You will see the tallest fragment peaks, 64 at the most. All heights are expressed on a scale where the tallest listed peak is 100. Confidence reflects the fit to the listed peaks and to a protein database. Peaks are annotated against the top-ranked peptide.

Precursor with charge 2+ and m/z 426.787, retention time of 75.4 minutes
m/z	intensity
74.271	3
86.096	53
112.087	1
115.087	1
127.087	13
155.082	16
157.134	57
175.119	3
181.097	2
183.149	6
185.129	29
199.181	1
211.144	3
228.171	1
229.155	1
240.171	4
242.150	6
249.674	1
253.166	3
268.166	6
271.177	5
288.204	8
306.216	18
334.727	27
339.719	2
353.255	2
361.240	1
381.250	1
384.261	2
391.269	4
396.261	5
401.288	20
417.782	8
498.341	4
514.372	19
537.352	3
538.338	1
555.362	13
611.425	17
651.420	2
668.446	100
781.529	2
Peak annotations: imm. L/I 86.096, imm. R-NH3 112.087, int. GP-CO 127.087, int. GP 155.082, a2 157.134, int. PI-CO 183.149, b2 185.129, int. PI 211.144, b3 242.150, int. LGP 268.166, y2-NH3 271.177, y2 288.204, y5^2 306.216, y6^2 334.727, b7^2 361.240, int. LGPI 381.250, y3-NH3 384.261, y7^2 391.269, y3 401.288, p-H2O^2 417.782, y4 514.372, y5 611.425, y6-NH3 651.420, y6 668.446, y7 781.529
Candidate: ALGPILRL, almost certain
PTMs: none | Formula: C40H73N11O9 | Share of listed intensity explained: 90% | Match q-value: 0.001 | Source protein: Major facilitator superfamily domain-containing protein 9 (MFSD9, Q8NBP5) | Neutral mass: 851.559 Da

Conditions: Derived from Homo sapiens. Sample details: run type: fraction series; strain: SK-N-MC expressing HLA-A*02:01; material: cells; health: Ewing sarcoma; treatment: interferon gamma; dose: 100 IU/mL; time: 24 h; extract: HLA class I peptides (bb7.2 immunoprecipitation); fraction: 9. These are peptides measured without any protease digest. The measurements used Orbitrap Fusion as the mass spectrometer and HCD for fragmentation.